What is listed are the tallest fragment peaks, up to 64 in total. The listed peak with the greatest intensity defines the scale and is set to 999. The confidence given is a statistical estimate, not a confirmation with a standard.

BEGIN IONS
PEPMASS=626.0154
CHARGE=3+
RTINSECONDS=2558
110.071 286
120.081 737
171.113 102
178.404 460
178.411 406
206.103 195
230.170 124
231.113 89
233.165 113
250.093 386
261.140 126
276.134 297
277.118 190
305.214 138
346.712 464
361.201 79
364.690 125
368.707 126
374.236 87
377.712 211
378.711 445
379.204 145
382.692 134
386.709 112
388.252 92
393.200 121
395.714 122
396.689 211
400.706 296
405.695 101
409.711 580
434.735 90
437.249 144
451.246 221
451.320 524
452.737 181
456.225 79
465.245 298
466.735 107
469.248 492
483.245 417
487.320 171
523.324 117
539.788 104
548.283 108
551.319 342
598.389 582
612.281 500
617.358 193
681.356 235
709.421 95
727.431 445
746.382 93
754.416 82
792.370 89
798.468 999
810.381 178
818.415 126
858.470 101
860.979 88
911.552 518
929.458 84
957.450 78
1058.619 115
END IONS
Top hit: [TMTpro]-M[Oxidation]VNH[Oxidation]FIAEFK[TMTpro]
Est. probability: 35%
Measured neutral mass: 1875.024 Da
What each peak is:
m/z 798.468: y4
m/z 120.081: Imm-F
m/z 598.389: y2
m/z 409.711: b4^2
m/z 451.320: y1
m/z 911.552: y5
m/z 727.431: y3
m/z 483.245: b5^2
m/z 551.319: b2
m/z 400.706: b4-H2O^2
m/z 110.071: Imm-H
m/z 277.118: int. EF
m/z 487.320: b2-CH4SO
m/z 305.214: intact tag
m/z 818.415: b4
m/z 523.324: a2
m/z 1058.619: y6
m/z 539.788: b6^2
m/z 709.421: y3-H2O
m/z 754.416: b4-CH4SO

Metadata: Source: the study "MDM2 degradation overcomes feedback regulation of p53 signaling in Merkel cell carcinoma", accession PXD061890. The sample analysed here came from Homo sapiens. Digestion was done with trypsin. Peptides were fragmented with HCD and the spectra were recorded on Orbitrap Fusion Lumos.